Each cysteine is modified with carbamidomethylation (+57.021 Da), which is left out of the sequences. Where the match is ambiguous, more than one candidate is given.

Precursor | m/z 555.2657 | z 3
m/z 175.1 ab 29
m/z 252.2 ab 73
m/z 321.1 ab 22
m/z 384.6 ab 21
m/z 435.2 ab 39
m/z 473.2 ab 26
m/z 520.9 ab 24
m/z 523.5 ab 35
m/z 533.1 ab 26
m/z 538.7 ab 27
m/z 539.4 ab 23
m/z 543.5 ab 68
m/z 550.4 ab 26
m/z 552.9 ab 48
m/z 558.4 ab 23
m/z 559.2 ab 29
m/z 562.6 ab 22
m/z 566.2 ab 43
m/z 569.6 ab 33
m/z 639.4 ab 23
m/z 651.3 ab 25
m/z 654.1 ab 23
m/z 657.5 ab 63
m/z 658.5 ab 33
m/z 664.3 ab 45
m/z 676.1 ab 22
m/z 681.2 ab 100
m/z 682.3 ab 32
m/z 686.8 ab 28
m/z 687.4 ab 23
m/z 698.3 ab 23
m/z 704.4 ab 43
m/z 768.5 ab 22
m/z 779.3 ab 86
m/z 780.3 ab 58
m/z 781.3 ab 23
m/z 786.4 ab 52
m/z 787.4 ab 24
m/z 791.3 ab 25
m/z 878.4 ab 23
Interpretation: K(+8)K(+8)AEPSEVDMNS(ph)PK(+8)
Match confidence: 99%
Chemical formula: C47[13C]18H111N12[15N]6O27PS; Precursor error: +0.1 ppm; Explained intensity: 48%; Bonds covered: 6 of 13; Protein: Nucleolar RNA helicase 2 (DDX21, Q9NR30); Precursor neutral mass: 1662.775 Da; Residues whose order the peaks leave open: K1-E4, P5-E7, N11-S12, P13-K14
Matched peaks: y6-H3PO4 = 681.2; y6 = 779.3; y2 = 252.2; b7 = 786.4; y5 = 664.3; b10++ or y5-H3PO4 = 566.2; y4-H3PO4 = 435.2; y6-H3PO4 isotope = 682.3; y9-H2O++ = 538.7; y4 = 533.1; b4 = 473.2; b7 isotope = 787.4; b6-H2O = 639.4; y12-H2O++ = 687.4; b12-NH3++ or b12-H2O++ = 698.3; y7 = 878.4; y3-H3PO4 = 321.1

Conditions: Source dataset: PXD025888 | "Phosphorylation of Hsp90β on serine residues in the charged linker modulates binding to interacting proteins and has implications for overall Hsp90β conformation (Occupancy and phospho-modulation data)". The specimen is from Homo sapiens. Note that the instrument was Orbitrap Fusion. Fragment masses are of low resolution, good to about 0.5 m/z.